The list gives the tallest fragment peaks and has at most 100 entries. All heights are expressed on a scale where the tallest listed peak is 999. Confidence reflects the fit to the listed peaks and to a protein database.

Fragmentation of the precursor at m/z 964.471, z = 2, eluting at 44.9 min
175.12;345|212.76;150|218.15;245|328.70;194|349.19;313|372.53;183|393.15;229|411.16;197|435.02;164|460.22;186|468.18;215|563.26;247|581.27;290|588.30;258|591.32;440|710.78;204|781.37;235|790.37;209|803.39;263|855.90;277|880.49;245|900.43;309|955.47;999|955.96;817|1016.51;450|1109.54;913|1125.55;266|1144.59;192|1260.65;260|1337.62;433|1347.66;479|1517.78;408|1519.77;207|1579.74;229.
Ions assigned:
- y2 +AK, 218.15
- y3 +M, 349.19
- y5 +IE, 591.32
- y7 +PD, 803.39
- y9 +GR, 1016.51
- y11 +ML, 1260.65
- y12 +S, 1347.66
- y14 +GL, 1517.78
- b4, 411.16
- b5 +G, 468.18
- b6 +L, 581.27
- b11, 1125.55
- b13 +PD, 1337.62
- b15 +IE, 1579.74
- b15^2, 790.37
- b16^2 +M, 855.90
- y4-H2O, 460.22
- b4-H2O, 393.15
- b6-H2O, 563.26
- b15-H2O^2, 781.37
- p-H2O^2, 955.47
- p-NH3^2, 955.96
Candidates, best first:
1. EGSHGLSMLGRPDIEMAK, 99%
Formula: C80H134N24O27S2
Bond coverage: 9 of 17
Protein match: Nebulin (Neb, A0A571BF58)
Location: 6526-6543
Measured neutral mass: 1926.927 Da
Order not shown by the fragments: E1-H4, M8-L9, G10-R11, P12-D13, I14-E15, A17-K18

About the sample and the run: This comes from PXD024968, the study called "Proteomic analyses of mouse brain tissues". Sample from Mus musculus. The digesting enzyme was trypsin. The instrument in this experiment was Q Exactive HF; ions were fragmented by HCD.